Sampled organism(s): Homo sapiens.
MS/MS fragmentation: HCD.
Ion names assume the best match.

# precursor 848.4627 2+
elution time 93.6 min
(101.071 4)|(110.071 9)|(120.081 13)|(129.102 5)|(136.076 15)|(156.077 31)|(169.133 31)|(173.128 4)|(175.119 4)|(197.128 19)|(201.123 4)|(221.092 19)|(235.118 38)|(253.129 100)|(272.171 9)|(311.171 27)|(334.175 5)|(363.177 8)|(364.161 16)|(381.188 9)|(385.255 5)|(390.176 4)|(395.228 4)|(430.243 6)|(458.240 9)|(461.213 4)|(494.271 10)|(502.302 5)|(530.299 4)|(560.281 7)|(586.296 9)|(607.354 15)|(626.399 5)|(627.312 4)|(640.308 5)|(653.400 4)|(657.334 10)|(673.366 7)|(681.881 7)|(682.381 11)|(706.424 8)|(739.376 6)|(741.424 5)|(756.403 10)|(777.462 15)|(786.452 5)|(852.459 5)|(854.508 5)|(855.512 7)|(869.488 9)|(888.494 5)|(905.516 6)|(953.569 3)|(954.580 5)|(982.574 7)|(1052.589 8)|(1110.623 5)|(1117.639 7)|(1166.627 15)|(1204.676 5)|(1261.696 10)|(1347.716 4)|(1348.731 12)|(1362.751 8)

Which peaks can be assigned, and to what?
| m/z | ion |
|---|---|
| 156.08 | y1+ |
| 253.13 | y2+ |
| 381.19 | y3+ |
| 494.27 | y4+ |
| 607.35 | y5+ |
| 706.42 | y6+ |
| 777.46 | y7+ |
| 905.52 | y8+ |
| 1052.59 | y9+ |
| 1166.63 | y10+ |
| 1362.75 | y12+ |
| 681.88 | y12++ |
| 221.09 | b2+ |
| 334.18 | b3+ |
| 530.30 | b5+ |
| 235.12 | y2-H2O+ |
| 363.18 | y3-H2O+ |
| 364.16 | y3-NH3+ |
| 888.49 | y8-NH3+ |
| 673.37 | y12-NH3++ |
| 627.31 | b6-NH3+ |
| 502.30 | a5+ |
| 169.13 | int PV-CO |
| 197.13 | int PV |
| 311.17 | int PVN |
| 390.18 | int NFQ |
| 458.24 | int PVNF |
| 461.21 | int NFQA |
| 586.30 | int PVNFQ |
| 657.33 | int PVNFQA |
| 101.07 | imm Q |
| 110.07 | imm H |
| 120.08 | imm F |
| 136.08 | imm Y |
| 682.38 | y12++ M+1 |

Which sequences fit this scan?
YGLPVNFQAVLLQPH (prob. 0.99)

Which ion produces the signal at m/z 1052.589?
The peak at m/z 1052.589 is assigned to y9+, which represents the last 9 residues (FQAVLLQPH), charge 1+.

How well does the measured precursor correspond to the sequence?
m/z calculated: 848.4645. Resulting error: -2.1 ppm.

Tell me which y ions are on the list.
y1, y2, y3, y4, y5, y6, y7, y8, y9, y10 and y12.